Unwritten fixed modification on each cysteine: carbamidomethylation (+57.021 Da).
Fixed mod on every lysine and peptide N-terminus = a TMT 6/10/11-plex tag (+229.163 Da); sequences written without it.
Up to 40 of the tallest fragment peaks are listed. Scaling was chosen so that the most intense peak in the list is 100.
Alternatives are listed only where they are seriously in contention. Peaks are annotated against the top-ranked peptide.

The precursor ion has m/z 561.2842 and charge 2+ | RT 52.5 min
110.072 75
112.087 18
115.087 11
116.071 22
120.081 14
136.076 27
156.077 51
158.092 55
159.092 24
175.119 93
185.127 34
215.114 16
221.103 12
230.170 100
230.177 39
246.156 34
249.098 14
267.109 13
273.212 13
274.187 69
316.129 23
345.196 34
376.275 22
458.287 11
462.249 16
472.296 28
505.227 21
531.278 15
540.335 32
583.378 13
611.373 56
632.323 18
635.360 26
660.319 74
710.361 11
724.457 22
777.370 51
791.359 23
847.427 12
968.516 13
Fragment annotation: 112.087 -> immonium R-NH3; 158.092 -> y1-NH3+; 159.092 -> immonium W; 175.119 -> y1+; 215.114 -> y2-NH3+; 230.170 -> cleaved tag; 345.196 -> b1+; 462.249 -> y4+; 531.278 -> b2+; 632.323 -> a3+; 660.319 -> b3+; 777.370 -> y6+; 791.359 -> b4+
Matches:
#1 DWEMVGR (prob. 0.99)
Molecular formula: C46[13C]4H77N12[15N]O14S
Calculated monoisotopic mass: 1120.5538 Da
Precursor mass error: +0.0 ppm
Share of listed intensity explained: 43%
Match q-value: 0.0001
From protein: N-acetylgalactosamine-6-sulfatase (GALNS, P34059)
Residues: 183-189
Species: Homo sapiens
Order taken from the database: V5-G6

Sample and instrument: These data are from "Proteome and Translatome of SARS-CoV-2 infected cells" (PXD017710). The sample is from Homo sapiens. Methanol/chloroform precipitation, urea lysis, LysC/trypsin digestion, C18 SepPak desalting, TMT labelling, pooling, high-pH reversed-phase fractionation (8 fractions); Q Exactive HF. Experimental condition: run type: fraction series; material: cells; fraction: 3. Peptides were generated by digestion with trypsin. Instrument: Q Exactive HF (fragmentation by HCD).